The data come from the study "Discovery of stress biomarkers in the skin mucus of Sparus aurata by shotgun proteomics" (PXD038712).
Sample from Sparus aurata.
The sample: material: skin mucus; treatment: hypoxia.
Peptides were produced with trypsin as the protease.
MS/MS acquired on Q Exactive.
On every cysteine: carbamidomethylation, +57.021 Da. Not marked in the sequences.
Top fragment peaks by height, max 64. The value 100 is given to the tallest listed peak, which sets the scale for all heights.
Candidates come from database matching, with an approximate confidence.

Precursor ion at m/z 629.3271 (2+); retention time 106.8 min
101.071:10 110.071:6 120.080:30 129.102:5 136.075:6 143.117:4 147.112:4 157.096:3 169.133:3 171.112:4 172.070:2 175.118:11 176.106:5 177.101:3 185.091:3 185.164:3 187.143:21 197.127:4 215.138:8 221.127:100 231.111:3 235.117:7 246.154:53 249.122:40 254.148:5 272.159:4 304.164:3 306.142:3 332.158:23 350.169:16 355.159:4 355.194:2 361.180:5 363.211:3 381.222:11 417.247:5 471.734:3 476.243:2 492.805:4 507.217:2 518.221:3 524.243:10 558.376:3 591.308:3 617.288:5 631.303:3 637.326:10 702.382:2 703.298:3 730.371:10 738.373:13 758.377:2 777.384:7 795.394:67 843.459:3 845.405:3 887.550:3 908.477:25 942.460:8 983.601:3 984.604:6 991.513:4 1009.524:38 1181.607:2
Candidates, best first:
* TFTLGTLYDAR: 99%
Molecular formula: C57H88N14O18; Matched intensity: 77%; Cleavages seen: 9 of 10; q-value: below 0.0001; Protein: Neoverrucotoxin subunit beta-like (LOC115571480, A0A671Y352); Species: Sparus aurata; Neutral mass: 1256.640 Da; Order taken from the database: T1-F2
Ion assignments:
ion	m/z
y1 +R	175.12
y2 +A	246.15
y3 +D	361.18
y4 +Y	524.24
y5 +L	637.33
y6 +T	738.37
y7 +G	795.39
y8 +L	908.48
y9 +T	1009.52
b2 +TF	249.12
b3 +T	350.17
y4-NH3	507.22
y7-H2O	777.38
y9-H2O	991.51
b2-H2O	231.11
b3-H2O	332.16
a2	221.13
int LG-CO	143.12
int LG	171.11
int TL-CO	187.14
int TL-H2O	197.13
int TL	215.14
int TLG-H2O	254.15
int TLG	272.16
Imm-F	120.08
Imm-Y	136.08